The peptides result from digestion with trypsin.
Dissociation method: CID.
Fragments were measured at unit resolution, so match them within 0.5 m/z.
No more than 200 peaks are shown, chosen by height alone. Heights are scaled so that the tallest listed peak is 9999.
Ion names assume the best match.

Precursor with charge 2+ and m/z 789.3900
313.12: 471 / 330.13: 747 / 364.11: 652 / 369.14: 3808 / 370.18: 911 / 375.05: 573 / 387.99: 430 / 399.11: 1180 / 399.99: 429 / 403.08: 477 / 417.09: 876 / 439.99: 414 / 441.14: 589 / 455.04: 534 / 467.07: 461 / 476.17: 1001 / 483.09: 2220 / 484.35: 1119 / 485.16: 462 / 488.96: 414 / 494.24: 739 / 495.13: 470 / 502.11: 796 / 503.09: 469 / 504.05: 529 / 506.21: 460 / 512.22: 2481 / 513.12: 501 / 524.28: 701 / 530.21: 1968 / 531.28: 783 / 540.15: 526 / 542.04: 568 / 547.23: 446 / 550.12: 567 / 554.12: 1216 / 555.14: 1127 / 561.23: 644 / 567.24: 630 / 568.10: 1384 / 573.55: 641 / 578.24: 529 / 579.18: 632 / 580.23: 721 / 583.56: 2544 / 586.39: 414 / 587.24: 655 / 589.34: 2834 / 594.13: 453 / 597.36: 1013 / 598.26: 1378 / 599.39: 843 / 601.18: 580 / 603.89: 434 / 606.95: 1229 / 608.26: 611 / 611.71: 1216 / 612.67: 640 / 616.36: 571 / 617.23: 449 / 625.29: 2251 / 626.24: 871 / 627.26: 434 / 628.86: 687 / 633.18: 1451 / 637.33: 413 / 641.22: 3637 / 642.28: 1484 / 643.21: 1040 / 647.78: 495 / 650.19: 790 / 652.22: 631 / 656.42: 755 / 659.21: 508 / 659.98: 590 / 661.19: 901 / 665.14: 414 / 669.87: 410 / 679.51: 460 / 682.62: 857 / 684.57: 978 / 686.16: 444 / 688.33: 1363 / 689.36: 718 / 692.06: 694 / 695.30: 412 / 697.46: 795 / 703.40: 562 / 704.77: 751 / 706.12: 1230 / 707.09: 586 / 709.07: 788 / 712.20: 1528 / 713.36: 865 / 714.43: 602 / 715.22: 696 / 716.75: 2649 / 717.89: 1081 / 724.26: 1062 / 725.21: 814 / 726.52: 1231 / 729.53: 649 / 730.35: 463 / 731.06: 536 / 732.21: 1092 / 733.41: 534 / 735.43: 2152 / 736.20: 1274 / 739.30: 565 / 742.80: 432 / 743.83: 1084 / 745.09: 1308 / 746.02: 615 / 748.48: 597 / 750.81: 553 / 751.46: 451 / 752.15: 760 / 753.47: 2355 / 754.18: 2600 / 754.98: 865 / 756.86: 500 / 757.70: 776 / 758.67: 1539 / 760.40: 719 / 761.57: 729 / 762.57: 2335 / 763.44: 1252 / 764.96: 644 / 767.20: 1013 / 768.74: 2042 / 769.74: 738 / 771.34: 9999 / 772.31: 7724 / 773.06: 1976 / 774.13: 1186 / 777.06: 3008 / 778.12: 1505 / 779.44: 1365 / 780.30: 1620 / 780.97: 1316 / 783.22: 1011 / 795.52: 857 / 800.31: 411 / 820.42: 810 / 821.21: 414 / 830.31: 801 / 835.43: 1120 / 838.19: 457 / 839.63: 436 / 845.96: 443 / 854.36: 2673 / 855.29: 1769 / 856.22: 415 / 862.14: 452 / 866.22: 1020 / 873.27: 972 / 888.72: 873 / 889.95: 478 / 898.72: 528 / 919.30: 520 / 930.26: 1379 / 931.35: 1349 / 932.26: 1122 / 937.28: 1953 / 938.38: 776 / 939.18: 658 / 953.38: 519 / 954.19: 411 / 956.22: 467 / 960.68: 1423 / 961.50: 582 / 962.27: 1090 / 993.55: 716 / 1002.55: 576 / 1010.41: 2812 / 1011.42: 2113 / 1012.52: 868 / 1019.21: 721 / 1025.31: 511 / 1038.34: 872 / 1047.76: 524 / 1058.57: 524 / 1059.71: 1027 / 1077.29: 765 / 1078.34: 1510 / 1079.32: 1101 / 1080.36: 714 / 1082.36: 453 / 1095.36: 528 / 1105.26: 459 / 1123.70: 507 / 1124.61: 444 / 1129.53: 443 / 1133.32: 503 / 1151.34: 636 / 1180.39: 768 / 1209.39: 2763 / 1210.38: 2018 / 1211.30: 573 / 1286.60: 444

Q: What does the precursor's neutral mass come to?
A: It comes to 1576.765 Da, via (m/z − 1.00728) × 2.

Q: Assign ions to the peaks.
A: 369.14 (y3), 370.18 (y3 13C), 455.04 (b4), 483.09 (y4), 540.15 (a5), 550.12 (b5-H2O), 554.12 (y5), 568.10 (b5), 625.29 (b6), 626.24 (b6 13C), 641.22 (y6), 642.28 (y6 13C), 706.12 (b7-H2O), 707.09 (b7-H2O 13C), 712.20 (y7), 713.36 (y7 13C), 724.26 (b7), 780.30 (precursor-H2O^2), 783.22 (y8), 854.36 (y9), 855.29 (y9 13C), 866.22 (b9), 919.30 (b10-H2O), 937.28 (b10), 938.38 (b10 13C), 953.38 (y10), 1010.41 (y11), 1011.42 (y11 13C), 1095.36 (b12), 1209.39 (b13), 1210.38 (b13 13C), 1286.60 (y13)

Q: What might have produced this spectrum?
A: M(+15.99)GSYLGVAAASANPPR
Conf.: 0.99

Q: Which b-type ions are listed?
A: b4, b5, b6, b7, b9, b10, b12 and b13.